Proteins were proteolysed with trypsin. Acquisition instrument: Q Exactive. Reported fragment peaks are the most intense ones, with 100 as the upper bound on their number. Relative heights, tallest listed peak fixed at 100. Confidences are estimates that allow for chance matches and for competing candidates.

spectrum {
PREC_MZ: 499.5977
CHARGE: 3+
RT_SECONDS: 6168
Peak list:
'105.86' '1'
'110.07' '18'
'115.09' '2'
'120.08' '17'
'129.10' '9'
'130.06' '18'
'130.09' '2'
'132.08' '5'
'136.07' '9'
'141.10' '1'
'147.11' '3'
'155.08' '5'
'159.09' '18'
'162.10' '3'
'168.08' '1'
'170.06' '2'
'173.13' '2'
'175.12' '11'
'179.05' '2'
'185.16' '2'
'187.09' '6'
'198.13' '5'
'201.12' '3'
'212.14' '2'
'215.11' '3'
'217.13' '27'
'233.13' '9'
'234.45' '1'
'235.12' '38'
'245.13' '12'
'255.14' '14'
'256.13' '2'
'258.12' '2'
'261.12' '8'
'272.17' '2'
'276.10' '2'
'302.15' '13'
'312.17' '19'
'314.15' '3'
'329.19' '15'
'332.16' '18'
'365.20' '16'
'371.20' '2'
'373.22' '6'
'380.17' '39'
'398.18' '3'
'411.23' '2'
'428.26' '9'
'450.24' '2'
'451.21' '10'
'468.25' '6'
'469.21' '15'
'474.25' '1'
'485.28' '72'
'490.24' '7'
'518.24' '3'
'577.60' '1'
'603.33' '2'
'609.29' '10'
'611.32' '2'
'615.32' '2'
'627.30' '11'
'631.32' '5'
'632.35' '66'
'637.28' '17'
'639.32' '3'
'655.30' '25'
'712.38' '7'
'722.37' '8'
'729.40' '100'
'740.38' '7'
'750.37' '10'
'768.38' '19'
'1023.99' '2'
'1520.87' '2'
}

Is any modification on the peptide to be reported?
The answer is no.

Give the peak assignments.
729.40 y7; 485.28 y5; 632.35 y6; 380.17 b3-H2O; 235.12 b2; 217.13 internal-PF-CO; 655.30 b5; 312.17 y3-NH3; 768.38 b6; 159.09 imm. W; 110.07 imm. H; 332.16 internal-PYA; 637.28 b5-H2O; 120.08 imm. F; 365.20 y7 2+; 329.19 y3; 469.21 b4; 255.14 y2-NH3; 302.15 internal-PFG; 245.13 internal-PF; 627.30 a5; 175.12 y1; 750.37 b6-H2O; 451.21 b4-H2O; 428.26 y4; 233.13 internal-PY-CO; 136.07 imm. Y; 261.12 internal-PY; 712.38 y7-NH3; 740.38 a6; 631.32 internal-PYAWL; 155.08 internal-GP; 398.18 b3; 518.24 internal-PYAW; 371.20 internal-AWL; 411.23 y4-NH3; 272.17 y2; 615.32 y6-NH3; 258.12 internal-AW

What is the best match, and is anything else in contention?
HPYAWLPFGVGPR 99%

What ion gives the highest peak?
m/z 729.40 is due to y7, that is, the last 7 residues (PFGVGPR), charge 1+.

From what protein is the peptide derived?
CYP3A (MEDL_13634, A0A8S3QVL4), residues 443 to 455.

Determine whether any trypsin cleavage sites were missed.
Zero missed sites.

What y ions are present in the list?
y1, y2, y3, y4, y5, y6 and y7.